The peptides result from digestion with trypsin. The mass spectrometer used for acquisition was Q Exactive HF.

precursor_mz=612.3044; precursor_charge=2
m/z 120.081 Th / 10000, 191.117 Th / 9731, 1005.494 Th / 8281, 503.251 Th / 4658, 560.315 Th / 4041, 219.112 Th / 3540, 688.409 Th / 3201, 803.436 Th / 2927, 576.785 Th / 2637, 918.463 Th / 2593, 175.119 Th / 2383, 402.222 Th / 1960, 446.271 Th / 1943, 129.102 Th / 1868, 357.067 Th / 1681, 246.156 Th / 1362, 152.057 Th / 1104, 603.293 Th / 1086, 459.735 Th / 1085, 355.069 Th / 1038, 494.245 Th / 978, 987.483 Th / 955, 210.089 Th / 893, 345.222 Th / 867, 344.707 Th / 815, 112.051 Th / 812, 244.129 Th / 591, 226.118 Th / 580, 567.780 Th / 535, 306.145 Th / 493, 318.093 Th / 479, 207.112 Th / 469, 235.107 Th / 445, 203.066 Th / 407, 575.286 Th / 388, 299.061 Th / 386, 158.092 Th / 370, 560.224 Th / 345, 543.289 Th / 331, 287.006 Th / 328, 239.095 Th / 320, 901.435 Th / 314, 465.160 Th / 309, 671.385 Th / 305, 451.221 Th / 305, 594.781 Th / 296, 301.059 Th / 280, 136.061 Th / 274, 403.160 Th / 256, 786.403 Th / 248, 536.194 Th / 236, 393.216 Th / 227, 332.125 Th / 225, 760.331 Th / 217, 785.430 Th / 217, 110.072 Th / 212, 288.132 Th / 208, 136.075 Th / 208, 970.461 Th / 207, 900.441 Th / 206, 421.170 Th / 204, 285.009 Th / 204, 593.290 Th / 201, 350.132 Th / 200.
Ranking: {"AFSDDKNTVAR": "secure"}
Chemical formula: C51H82N16O19
Calculated monoisotopic mass: 1222.5942 Da
Interpreted peaks:
m/z 120.081 Th / 10000 (imm(F)), 191.117 Th / 9731 (a2), 1005.494 Th / 8281 (y9), 503.251 Th / 4658 (y9++), 560.315 Th / 4041 (y5), 219.112 Th / 3540 (b2), 688.409 Th / 3201 (y6), 803.436 Th / 2927 (y7), 576.785 Th / 2637 (y10++), 918.463 Th / 2593 (y8), 175.119 Th / 2383 (y1), 402.222 Th / 1960 (y7++), 446.271 Th / 1943 (y4), 129.102 Th / 1868 (n/a), 357.067 Th / 1681 (n/a), 246.156 Th / 1362 (y2), 152.057 Th / 1104 (n/a), 603.293 Th / 1086 (precursor-H2O++), 459.735 Th / 1085 (y8++), 355.069 Th / 1038 (n/a), 494.245 Th / 978 (y9-H2O++), 987.483 Th / 955 (y9-H2O), 210.089 Th / 893 (n/a), 345.222 Th / 867 (y3), 344.707 Th / 815 (y6++), 112.051 Th / 812 (n/a), 244.129 Th / 591 (internal-DK), 226.118 Th / 580 (n/a), 567.780 Th / 535 (y10-H2O++), 306.145 Th / 493 (b3), 318.093 Th / 479 (internal-SDD), 207.112 Th / 469 (internal-FS-CO), 235.107 Th / 445 (internal-FS), 203.066 Th / 407 (internal-SD), 575.286 Th / 388 (n/a), 299.061 Th / 386 (n/a), 158.092 Th / 370 (y1-NH3), 560.224 Th / 345 (n/a), 543.289 Th / 331 (y5-NH3), 287.006 Th / 328 (n/a), 239.095 Th / 320 (n/a), 901.435 Th / 314 (y8-NH3), 465.160 Th / 309 (internal-FSDD), 671.385 Th / 305 (y6-NH3), 451.221 Th / 305 (y8-NH3++), 594.781 Th / 296 (n/a), 301.059 Th / 280 (n/a), 136.061 Th / 274 (n/a), 403.160 Th / 256 (b4-H2O), 786.403 Th / 248 (y7-NH3), 536.194 Th / 236 (b5), 393.216 Th / 227 (y7-H2O++), 332.125 Th / 225 (internal-FSD-H2O), 760.331 Th / 217 (b7-H2O), 785.430 Th / 217 (y7-H2O), 110.072 Th / 212 (n/a), 288.132 Th / 208 (b3-H2O), 136.075 Th / 208 (n/a), 970.461 Th / 207 (n/a), 900.441 Th / 206 (n/a), 421.170 Th / 204 (b4), 285.009 Th / 204 (n/a), 593.290 Th / 201 (n/a), 350.132 Th / 200 (internal-FSD).